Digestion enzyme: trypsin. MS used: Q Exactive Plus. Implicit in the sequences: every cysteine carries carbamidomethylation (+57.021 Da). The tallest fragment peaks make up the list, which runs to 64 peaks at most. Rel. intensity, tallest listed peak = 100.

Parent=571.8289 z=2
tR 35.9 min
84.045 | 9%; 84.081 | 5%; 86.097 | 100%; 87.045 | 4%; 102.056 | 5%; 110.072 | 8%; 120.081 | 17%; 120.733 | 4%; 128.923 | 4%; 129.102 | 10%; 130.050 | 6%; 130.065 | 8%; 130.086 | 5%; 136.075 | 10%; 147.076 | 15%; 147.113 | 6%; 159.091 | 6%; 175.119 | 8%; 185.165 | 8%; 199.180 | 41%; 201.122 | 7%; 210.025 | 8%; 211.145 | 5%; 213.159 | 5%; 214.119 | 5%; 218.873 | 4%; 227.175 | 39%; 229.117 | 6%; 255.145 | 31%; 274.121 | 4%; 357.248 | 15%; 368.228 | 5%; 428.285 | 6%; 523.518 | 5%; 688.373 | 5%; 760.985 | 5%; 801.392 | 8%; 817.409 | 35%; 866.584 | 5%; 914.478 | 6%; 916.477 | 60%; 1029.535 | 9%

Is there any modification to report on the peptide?
No.

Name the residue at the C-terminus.
Lysine, K.

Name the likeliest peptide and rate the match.
ILVEEMAPLK
Reliability: near certain, 99%
Alternative assignments: none

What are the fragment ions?
84.045 -> imm E-H2O, 84.081 -> imm K-NH3, 86.097 -> imm L/I, 102.056 -> imm E, 129.102 -> y1-H2O, 130.086 -> y1-NH3, 147.113 -> y1, 185.165 -> LV-CO internal, 199.180 -> a2, 201.122 -> VE-CO internal, 211.145 -> PL internal, 213.159 -> LV internal, 227.175 -> b2, 229.117 -> VE internal, 357.248 -> y3, 428.285 -> y4, 688.373 -> y6, 817.409 -> y7, 916.477 -> y8

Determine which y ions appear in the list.
y1, y3, y4, y6, y7 and y8.

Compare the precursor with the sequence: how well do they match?
Calculated m/z 571.8281 implies an error of +1.4 ppm.

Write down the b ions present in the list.
b2.

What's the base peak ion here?
The signal at m/z 86.097 corresponds to imm L/I, namely the immonium ion of leucine or isoleucine.